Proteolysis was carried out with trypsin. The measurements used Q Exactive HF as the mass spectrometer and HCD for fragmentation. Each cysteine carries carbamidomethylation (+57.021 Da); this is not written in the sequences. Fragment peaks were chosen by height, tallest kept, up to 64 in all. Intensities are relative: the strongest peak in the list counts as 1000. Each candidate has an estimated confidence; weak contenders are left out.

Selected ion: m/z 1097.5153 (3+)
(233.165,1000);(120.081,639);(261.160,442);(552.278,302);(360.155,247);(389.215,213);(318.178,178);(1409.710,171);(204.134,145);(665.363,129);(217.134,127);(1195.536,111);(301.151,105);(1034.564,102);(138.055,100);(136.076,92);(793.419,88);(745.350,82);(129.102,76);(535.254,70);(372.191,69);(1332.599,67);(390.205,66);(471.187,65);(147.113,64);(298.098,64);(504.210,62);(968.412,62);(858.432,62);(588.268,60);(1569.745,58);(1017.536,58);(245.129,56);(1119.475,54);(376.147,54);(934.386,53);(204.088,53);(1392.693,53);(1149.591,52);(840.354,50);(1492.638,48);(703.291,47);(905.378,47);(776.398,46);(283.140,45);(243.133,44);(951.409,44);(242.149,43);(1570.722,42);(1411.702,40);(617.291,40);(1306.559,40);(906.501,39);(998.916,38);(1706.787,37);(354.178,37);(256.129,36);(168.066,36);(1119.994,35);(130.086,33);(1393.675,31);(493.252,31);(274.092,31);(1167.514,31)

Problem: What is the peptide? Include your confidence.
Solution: FLEPFDIDDHQQVHCPYDQLQIYANGK (0.99)

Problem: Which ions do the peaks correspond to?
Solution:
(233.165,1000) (a2);(120.081,639) (immonium F);(261.160,442) (b2);(552.278,302) (y5);(360.155,247) (PFD internal);(389.215,213) (y4);(318.178,178) (y3);(1409.710,171) (y12);(204.134,145) (y2);(665.363,129) (y6);(217.134,127) (PF-28 internal);(1195.536,111) (unknown);(301.151,105) (y3-17);(1034.564,102) (y9);(138.055,100) (unknown);(136.076,92) (immonium Y);(793.419,88) (y7);(745.350,82) (PYDQLQ internal);(129.102,76) (y1-18);(535.254,70) (y5-17);(372.191,69) (b3-18);(1332.599,67) (unknown);(390.205,66) (b3);(471.187,65) (unknown);(147.113,64) (y1);(298.098,64) (HC internal);(504.210,62) (PYDQ internal);(968.412,62) (unknown);(858.432,62) (unknown);(588.268,60) (PFDID internal);(1569.745,58) (y13);(1017.536,58) (y9-17);(245.129,56) (PF internal);(1119.475,54) (unknown);(376.147,54) (unknown);(934.386,53) (unknown);(204.088,53) (unknown);(1392.693,53) (y12-17);(1149.591,52) (y10);(840.354,50) (unknown);(1492.638,48) (unknown);(703.291,47) (PFDIDD internal);(905.378,47) (unknown);(776.398,46) (y7-17);(283.140,45) (unknown);(243.133,44) (LE internal);(951.409,44) (unknown);(242.149,43) (QL internal);(1570.722,42) (unknown);(1411.702,40) (unknown);(617.291,40) (PYDQL internal);(1306.559,40) (unknown);(906.501,39) (y8);(998.916,38) (unknown);(1706.787,37) (y14);(354.178,37) (unknown);(256.129,36) (unknown);(168.066,36) (unknown);(1119.994,35) (unknown);(130.086,33) (y1-17);(1393.675,31) (unknown);(493.252,31) (HQQV internal);(274.092,31) (unknown);(1167.514,31) (unknown)

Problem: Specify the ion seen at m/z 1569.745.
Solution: It is y13 at m/z 1569.745: the last 13 residues (CPYDQLQIYANGK), charge 1+.